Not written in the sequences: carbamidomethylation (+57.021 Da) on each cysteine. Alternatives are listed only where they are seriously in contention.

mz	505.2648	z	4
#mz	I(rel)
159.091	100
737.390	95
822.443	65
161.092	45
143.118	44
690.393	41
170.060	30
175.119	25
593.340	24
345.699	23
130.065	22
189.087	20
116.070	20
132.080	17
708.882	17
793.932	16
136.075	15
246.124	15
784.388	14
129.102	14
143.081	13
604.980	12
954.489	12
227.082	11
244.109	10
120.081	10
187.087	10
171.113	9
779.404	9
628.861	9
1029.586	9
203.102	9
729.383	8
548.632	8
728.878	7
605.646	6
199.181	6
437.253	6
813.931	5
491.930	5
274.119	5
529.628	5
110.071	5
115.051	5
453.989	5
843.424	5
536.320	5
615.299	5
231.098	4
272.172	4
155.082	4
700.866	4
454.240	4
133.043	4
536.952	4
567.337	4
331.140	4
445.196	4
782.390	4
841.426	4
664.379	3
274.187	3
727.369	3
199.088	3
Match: TSWGLGCARPNKPGVYVR
Confidence in the match: very strong, 99%
Could also be: none in contention
Formula: C89H140N28O24S; Precursor error: -0.7 ppm; Backbone bonds with an ion: 13 of 17; Taxon: Homo sapiens; Termini: one end was not made by the enzyme
Ions assigned: Imm-C(cam) at 133.043, Imm-Y at 136.075, int GL-CO at 143.118, int PG at 155.082, Imm-W at 159.091, a(2) at 161.092, int GL at 171.113, y(1) at 175.119, b(2) at 189.087, int WG at 244.109, int SW-CO at 246.124, int SW at 274.119, y(2) at 274.187, int SWG at 331.140, y(6)²⁺ at 345.699, y(3) at 437.253, int GCAR at 445.196, y(13)³⁺ at 491.930, y(14)³⁺ at 529.628, y(4) at 536.320, y(15)³⁺ at 548.632, y(5) at 593.340, y(11)²⁺ at 628.861, y(6) at 690.393, y(12)²⁺ at 708.882, y(13)-NH3²⁺ at 728.878, y(13)-NH3²⁺ 13C at 729.383, y(13)²⁺ at 737.390, b(15)-H2O²⁺ at 782.390, y(14)²⁺ at 793.932, y(15)-NH3²⁺ at 813.931, y(15)²⁺ at 822.443, y(9) at 1029.586

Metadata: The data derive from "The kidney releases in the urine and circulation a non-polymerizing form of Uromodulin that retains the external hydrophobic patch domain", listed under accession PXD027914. The sample was taken from Homo sapiens. The sample: material: urine; method: Orbitrap Exploris 480, FAIMS 3 compensation voltages, 180 min gradient. The peptides come from proteins digested with trypsin. Fragmentation was carried out by HCD.